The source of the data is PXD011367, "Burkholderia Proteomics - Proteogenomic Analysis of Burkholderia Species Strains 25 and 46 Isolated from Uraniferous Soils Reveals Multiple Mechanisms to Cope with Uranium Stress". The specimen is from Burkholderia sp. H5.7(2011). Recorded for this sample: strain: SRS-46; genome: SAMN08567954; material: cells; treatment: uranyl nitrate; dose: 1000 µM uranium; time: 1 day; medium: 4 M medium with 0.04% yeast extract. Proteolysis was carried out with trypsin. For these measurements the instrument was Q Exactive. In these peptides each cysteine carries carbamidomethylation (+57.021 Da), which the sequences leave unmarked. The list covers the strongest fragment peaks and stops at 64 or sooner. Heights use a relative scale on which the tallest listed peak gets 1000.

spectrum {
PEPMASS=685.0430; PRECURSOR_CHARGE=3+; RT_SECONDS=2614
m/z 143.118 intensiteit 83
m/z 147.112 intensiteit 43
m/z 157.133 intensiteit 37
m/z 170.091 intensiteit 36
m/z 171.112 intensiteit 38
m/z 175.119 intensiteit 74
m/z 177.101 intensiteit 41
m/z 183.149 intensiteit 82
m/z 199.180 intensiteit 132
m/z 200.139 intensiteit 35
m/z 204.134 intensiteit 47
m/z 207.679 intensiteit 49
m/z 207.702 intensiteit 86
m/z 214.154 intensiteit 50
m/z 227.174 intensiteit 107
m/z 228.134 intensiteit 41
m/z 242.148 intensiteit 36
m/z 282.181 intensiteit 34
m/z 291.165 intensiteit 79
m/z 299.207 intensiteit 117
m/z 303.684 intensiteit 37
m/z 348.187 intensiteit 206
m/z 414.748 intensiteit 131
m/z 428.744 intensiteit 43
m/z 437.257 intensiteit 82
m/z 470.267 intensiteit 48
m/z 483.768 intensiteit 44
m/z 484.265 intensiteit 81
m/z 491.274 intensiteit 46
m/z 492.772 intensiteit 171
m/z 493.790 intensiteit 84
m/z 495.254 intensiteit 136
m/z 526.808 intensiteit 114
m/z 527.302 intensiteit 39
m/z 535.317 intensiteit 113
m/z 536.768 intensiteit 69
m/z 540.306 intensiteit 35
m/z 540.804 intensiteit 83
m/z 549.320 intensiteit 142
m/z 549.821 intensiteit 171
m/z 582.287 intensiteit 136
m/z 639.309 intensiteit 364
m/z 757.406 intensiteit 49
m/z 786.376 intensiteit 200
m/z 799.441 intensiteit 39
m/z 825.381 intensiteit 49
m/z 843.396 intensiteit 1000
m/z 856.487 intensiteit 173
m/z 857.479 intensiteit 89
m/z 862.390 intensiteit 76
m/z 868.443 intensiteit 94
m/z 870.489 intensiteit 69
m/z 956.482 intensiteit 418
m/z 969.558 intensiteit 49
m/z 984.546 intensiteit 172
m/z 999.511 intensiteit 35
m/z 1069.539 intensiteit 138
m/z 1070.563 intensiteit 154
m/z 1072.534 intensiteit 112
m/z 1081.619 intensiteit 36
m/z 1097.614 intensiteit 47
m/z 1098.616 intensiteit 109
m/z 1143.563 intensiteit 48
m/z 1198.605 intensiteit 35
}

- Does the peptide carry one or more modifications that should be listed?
  Nope.

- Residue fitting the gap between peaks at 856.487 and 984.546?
  The peaks are 128.059 apart, matching glutamine (Q) with residue mass 128.059.

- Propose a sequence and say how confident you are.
  KAVSKGDAVQLIGFGSFGSGK
How sure: confident, 99%

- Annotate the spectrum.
  143.118	internal-AV-CO
147.112	y(1)
171.112	internal-AV
199.180	internal-LI-CO
200.139	b(2)
204.134	y(2)
214.154	internal-QL-CO
227.174	internal-LI
228.134	internal-VQ
242.148	internal-QL
282.181	b(3)-NH3
291.165	y(3)
299.207	b(3)
348.187	y(4)
428.744	b(9)++
483.768	b(10)-H2O++
484.265	b(10)-NH3++
492.772	b(10)++
495.254	y(5)
540.306	b(11)-H2O++
540.804	b(11)-NH3++
549.320	b(11)++
549.821	b(11)++ iso1
582.287	y(6)
639.309	y(7)
786.376	y(8)
825.381	y(9)-H2O
843.396	y(9)
856.487	b(9)
956.482	y(10)
984.546	b(10)

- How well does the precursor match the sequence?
  The theoretical value, m/z 685.0407, yields a relative error of +3.3 ppm.

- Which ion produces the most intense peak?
  The identity of the m/z 843.396 peak is y(9): the last 9 residues (GFGSFGSGK), charge 1+.